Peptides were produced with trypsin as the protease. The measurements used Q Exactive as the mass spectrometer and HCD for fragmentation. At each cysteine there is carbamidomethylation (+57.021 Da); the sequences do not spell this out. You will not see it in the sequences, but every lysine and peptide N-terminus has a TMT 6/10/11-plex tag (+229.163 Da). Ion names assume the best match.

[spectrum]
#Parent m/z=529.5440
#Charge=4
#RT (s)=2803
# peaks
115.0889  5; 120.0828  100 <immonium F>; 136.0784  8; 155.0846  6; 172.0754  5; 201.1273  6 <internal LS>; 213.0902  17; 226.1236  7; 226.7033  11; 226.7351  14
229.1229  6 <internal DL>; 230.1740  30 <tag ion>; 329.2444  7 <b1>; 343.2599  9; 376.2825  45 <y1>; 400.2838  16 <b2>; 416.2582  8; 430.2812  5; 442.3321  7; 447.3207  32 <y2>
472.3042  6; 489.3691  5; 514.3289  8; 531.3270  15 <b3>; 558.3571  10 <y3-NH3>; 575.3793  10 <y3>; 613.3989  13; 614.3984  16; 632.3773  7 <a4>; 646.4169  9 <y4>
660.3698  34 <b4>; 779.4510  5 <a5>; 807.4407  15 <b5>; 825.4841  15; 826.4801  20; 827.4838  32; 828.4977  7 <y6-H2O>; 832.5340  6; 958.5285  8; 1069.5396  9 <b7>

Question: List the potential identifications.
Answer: VAMEFFDLSEAAQAK, probability 0.99